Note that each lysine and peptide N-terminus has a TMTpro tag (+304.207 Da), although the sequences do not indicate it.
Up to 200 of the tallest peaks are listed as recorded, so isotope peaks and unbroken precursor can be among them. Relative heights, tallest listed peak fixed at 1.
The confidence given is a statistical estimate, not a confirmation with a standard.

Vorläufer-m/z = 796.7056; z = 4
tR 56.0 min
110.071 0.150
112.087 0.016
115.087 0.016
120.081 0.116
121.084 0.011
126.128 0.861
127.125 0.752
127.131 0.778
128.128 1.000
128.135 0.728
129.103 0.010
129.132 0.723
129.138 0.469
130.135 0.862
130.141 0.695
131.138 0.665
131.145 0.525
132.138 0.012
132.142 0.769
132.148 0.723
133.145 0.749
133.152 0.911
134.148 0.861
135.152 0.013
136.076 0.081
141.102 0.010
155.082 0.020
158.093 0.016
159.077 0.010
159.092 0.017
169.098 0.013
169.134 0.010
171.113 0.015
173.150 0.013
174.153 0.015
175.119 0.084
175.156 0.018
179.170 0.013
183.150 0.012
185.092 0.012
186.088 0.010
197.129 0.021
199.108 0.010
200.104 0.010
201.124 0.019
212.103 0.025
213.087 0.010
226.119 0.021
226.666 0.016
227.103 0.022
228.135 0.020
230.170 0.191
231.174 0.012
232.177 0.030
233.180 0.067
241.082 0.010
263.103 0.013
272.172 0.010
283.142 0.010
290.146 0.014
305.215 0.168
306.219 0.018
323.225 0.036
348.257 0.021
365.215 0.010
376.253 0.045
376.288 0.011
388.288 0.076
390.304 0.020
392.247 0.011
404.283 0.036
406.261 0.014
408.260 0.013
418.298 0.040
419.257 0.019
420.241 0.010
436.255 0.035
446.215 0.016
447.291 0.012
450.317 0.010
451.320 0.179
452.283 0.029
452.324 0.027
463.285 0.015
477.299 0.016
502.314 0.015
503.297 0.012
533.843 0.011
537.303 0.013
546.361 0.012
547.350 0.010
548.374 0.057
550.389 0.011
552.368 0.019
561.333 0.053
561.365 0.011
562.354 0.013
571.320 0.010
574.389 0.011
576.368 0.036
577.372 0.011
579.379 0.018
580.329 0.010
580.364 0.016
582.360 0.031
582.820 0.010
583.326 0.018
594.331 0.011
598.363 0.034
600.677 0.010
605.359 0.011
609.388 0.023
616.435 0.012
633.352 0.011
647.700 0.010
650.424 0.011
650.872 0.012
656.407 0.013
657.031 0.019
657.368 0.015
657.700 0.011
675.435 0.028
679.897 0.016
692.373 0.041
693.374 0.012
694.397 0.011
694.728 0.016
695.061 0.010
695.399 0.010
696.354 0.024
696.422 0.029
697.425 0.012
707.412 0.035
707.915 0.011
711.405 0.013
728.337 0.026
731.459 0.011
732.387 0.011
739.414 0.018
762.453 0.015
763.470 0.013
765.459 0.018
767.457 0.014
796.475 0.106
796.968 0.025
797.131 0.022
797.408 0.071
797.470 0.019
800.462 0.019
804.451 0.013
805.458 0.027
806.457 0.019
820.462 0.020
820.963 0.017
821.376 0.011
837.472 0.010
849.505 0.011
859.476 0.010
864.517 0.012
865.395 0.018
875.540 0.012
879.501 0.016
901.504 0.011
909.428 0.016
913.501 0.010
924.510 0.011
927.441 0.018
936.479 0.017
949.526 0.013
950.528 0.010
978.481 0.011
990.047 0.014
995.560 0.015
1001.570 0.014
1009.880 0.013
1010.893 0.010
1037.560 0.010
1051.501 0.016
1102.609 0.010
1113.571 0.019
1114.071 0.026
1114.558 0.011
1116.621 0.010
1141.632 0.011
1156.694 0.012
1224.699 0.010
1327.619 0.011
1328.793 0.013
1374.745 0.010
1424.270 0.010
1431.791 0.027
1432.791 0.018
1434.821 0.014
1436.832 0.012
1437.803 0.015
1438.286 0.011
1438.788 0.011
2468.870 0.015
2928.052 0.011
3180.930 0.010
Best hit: ASLMNDDFEKIKNWQK, probability 99%
Chemical formula: C119[13C]28H235N27[15N]8O39S
Explained intensity: 80%
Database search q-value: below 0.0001
From protein: Protein kinase C and casein kinase substrate in neurons protein 2 (PACSIN2, Q9UNF0)
Location: 102-117
Protein's organism: Homo sapiens
What each peak is: 451.320 (y1) | 579.379 (y2) | 765.459 (y3) | 879.501 (y4) | 656.407 (y5^2+) | 376.253 (b1) | 463.285 (b2) | 576.368 (b3) | 707.412 (b4) | 936.479 (b6) | 1051.501 (b7) | 1327.619 (b9) | 561.365 (y2-18) | 562.354 (y2-17) | 348.257 (a1) | 548.374 (a3) | 675.435 (internal EKI) | 120.081 (Imm-F) | 159.092 (Imm-W) | 305.215 (tag ion) | 126.128 (reporter ion) | 127.125 (reporter ion) | 127.131 (reporter ion) | 128.128 (reporter ion) | 128.135 (reporter ion) | 129.132 (reporter ion) | 129.138 (reporter ion) | 130.135 (reporter ion) | 130.141 (reporter ion) | 131.138 (reporter ion) | 131.145 (reporter ion) | 132.138 (reporter ion) | 132.142 (reporter ion) | 132.148 (reporter ion) | 133.145 (reporter ion) | 133.152 (reporter ion) | 134.148 (reporter ion) | 135.152 (reporter ion) | 121.084 (Imm-F 13C) | 306.219 (tag ion 13C) | 452.324 (y1 13C) | 577.372 (b3 13C)

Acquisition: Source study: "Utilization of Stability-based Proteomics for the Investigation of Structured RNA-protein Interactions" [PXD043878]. Sampled organism(s): Homo sapiens. Sample conditions: strain: LNCaP; material: nuclear lysate. The protease here was trypsin. Note that the data were acquired on Orbitrap Exploris 480 with HCD fragmentation.